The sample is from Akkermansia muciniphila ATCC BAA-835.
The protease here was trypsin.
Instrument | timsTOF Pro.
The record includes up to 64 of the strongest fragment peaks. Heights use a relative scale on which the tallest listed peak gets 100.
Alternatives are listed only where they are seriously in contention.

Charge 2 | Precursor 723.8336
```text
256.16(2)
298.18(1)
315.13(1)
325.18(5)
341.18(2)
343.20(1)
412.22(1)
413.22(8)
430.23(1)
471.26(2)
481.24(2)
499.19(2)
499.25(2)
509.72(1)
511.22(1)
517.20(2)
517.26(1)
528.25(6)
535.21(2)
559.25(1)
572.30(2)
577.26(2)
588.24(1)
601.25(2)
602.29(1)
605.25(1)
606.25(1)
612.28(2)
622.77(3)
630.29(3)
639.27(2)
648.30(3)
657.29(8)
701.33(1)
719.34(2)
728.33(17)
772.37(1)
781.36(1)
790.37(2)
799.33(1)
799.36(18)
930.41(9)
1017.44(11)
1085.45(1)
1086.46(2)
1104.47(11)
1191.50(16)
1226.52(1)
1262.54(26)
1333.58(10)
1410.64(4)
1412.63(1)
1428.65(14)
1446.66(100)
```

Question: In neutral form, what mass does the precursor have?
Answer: 1445.653 Da [(m/z − 1.00728) × 2].

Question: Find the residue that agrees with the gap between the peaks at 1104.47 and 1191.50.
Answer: A difference of 87.03 is observed; it matches serine (S), residue mass 87.03.

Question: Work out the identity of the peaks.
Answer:
413.22	y3
528.25	y4
657.29	y5
728.33	y6
799.36	y7
930.41	y8
1017.44	y9
1104.47	y10
1191.50	y11
1262.54	y12
1333.58	y13
256.16	b3
343.20	b4
430.23	b5
517.26	b6
648.30	b7
719.34	b8
790.37	b9
511.22	y4-17
781.36	y7-18
1086.46	y10-18
622.77	y12-18^2
325.18	b4-18
412.22	b5-18
499.25	b6-18
630.29	b7-18
701.33	b8-18
772.37	b9-18
1446.66	parent

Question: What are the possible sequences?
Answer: LAASSSMAAEDHTR
ID confidence: confident, 99%